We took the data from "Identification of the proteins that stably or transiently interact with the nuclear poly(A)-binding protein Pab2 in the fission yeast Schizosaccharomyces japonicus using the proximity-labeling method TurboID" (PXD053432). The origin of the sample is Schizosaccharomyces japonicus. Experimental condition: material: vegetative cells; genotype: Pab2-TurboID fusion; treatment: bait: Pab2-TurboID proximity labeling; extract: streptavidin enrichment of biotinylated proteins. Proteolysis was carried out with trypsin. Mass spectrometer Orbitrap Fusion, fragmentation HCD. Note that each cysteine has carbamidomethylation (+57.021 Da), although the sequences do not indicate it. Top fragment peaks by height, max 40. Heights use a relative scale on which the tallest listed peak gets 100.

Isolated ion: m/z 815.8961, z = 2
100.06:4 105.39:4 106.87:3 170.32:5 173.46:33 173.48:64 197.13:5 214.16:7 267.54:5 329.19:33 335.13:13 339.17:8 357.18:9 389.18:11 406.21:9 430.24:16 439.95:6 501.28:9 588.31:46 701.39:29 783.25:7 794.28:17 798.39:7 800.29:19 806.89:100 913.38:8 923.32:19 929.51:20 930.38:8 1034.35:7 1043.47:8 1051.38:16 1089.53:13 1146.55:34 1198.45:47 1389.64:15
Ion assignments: y3 329.19, y4 430.24, y5 501.28, y6 588.31, y7 701.39, y9 929.51, y10 1089.53, y11 1146.55, y13 1389.64, b3 357.18, b9 1043.47, b3-H2O 339.17, b7-NH3 800.29, b8-NH3 913.38, a2 214.16, prec-H2O++ 806.89
Hits: {"QIDQGCDLLSATPGR": 0.99}
Mods: only the fixed ones; Calculated monoisotopic mass: 1629.7781 Da; Precursor error: -0.3 ppm; Explained intensity: 56%; Backbone bonds with an ion: 10 of 14; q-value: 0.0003; Protein's organism: Schizosaccharomyces japonicus